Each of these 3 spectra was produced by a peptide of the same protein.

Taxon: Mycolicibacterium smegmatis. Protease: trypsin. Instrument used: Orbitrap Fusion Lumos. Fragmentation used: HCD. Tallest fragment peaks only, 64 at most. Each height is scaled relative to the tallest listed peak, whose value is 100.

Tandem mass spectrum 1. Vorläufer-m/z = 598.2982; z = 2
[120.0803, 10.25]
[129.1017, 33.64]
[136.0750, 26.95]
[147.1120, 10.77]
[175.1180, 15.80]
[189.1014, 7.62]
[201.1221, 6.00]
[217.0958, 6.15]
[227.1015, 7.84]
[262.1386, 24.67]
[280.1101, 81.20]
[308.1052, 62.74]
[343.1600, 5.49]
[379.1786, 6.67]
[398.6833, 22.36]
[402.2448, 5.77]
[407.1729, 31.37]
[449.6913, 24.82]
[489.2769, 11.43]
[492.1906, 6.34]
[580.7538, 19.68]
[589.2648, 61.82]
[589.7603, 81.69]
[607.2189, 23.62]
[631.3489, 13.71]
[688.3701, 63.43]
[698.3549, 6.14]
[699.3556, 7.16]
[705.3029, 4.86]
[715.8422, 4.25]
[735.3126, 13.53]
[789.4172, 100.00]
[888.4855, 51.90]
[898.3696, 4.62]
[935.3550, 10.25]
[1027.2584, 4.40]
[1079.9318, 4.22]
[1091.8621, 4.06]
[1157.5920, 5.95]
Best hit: C[+57.0215]FVTGAASGIGR (prob. 99%)
Fragment assignments:
m/z 175.1180: y1
m/z 402.2448: y4
m/z 489.2769: y5
m/z 631.3489: y7
m/z 688.3701: y8
m/z 789.4172: y9
m/z 888.4855: y10
m/z 308.1052: b2
m/z 407.1729: b3
m/z 280.1101: a2
m/z 379.1786: a3
m/z 201.1221: int(VT)
m/z 120.0803: imm F

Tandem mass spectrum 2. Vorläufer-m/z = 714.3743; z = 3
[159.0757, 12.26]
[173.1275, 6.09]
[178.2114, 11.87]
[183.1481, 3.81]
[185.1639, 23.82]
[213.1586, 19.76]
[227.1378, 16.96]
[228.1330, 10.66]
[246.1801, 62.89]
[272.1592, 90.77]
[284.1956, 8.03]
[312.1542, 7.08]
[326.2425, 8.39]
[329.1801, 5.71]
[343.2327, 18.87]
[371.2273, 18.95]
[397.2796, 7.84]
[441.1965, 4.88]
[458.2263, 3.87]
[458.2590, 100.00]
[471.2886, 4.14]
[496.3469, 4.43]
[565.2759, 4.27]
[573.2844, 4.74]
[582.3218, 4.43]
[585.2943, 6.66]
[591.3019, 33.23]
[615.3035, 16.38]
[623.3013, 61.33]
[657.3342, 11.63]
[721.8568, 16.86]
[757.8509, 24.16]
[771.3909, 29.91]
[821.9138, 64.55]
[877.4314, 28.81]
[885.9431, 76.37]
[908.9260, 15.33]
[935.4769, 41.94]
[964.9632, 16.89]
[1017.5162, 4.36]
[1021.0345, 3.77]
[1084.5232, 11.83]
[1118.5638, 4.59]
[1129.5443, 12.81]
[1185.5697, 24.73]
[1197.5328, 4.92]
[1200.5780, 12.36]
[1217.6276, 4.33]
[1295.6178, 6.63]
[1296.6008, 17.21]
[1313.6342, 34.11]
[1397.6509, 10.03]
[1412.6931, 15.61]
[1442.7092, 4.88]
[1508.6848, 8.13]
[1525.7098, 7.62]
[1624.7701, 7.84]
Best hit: TGLVQTVEIAGVDREDPDVK (prob. 99%)
Fragment assignments:
m/z 246.1801: y2
m/z 458.2590: y4
m/z 573.2844: y5
m/z 1129.5443: y10
m/z 565.2759: y10++
m/z 1200.5780: y11
m/z 657.3342: y12++
m/z 1442.7092: y13
m/z 721.8568: y13++
m/z 771.3909: y14++
m/z 821.9138: y15++
m/z 885.9431: y16++
m/z 935.4769: y17++
m/z 159.0757: b2
m/z 272.1592: b3
m/z 371.2273: b4
m/z 877.4314: y16-NH3++
m/z 582.3218: b6-H2O
m/z 343.2327: a4
m/z 185.1639: int(LV-CO)
m/z 213.1586: int(LV)
m/z 228.1330: int(VQ)
m/z 312.1542: int(PDV)
m/z 329.1801: int(VQT)

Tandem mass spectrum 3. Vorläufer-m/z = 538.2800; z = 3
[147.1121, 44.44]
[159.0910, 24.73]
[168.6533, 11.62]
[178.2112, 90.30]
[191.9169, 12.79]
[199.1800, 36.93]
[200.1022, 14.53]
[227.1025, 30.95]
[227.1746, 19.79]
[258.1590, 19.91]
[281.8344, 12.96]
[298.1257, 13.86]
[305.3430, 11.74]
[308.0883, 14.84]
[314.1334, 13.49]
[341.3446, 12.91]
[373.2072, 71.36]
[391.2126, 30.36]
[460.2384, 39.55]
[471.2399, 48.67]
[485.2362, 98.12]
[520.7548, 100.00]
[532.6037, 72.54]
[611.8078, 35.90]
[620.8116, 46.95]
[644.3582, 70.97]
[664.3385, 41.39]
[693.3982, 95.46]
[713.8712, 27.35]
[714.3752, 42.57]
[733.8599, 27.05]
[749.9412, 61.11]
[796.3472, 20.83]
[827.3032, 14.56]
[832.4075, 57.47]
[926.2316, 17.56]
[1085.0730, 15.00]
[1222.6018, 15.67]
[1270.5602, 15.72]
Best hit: WVDRFAGHAISPEK (prob. 99%)
Fragment assignments:
m/z 147.1121: y1
m/z 373.2072: y3
m/z 460.2384: y4
m/z 644.3582: y6
m/z 391.2126: y7++
m/z 664.3385: y12++
m/z 713.8712: y13++
m/z 832.4075: b7
m/z 485.2362: b8++
m/z 520.7548: b9++
m/z 620.8116: b11++
m/z 733.8599: b13++
m/z 1222.6018: b11-H2O
m/z 611.8078: b11-H2O++
m/z 258.1590: a2
m/z 532.6037: p-NH3+++
m/z 227.1025: int(PE)
m/z 314.1334: int(SPE)
m/z 159.0910: imm W
m/z 714.3752: y13++ isotope

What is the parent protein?
Short chain dehydrogenase (MSMEG_1011, A0QR74).

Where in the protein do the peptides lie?
CFVTGAASGIGR (12-23), TGLVQTVEIAGVDREDPDVK (195-214), WVDRFAGHAISPEK (216-229).

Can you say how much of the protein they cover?
Residue count: 46 covered of 287 total (16%).